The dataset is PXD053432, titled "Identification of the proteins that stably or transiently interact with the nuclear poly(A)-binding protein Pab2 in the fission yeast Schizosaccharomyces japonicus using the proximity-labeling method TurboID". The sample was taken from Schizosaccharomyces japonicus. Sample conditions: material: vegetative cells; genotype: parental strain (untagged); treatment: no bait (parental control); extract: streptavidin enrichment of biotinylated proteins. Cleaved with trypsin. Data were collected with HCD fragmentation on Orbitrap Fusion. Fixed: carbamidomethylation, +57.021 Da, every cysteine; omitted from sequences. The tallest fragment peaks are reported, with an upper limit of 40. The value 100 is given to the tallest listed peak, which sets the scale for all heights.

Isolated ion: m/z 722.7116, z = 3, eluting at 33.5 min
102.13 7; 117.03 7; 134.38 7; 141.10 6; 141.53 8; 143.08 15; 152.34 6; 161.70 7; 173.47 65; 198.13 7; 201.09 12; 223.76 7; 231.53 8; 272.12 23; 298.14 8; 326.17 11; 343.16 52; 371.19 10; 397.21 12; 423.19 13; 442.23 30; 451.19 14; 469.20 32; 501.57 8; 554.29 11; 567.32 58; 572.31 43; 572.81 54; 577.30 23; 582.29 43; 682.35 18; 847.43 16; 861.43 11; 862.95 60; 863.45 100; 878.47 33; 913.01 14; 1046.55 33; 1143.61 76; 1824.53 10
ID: AAEAVPAGQDLPPAPVDPSVHK - strong
Elemental formula: C96H152N26O31
Calculated mass: 2165.1117 Da
Error: +0.6 ppm
Species: Schizosaccharomyces japonicus
Residues the ladder does not order: P6-L11, P13-A14, P15-V16, P18-K22
Assignments: 863.45 -> y17^2+ M+1, 1143.61 -> y11, 862.95 -> y17^2+, 567.32 -> y5, 572.81 -> y11^2+ M+1, 343.16 -> b4, 572.31 -> y11^2+, 582.29 -> int. PAGQDL, 878.47 -> y8, 1046.55 -> y10, 469.20 -> int. PAGQD, 442.23 -> b5, 272.12 -> b3, 682.35 -> y6, 143.08 -> b2, 397.21 -> int. EAVP, 201.09 -> int. AE, 326.17 -> int. DLP, 371.19 -> int. AEAV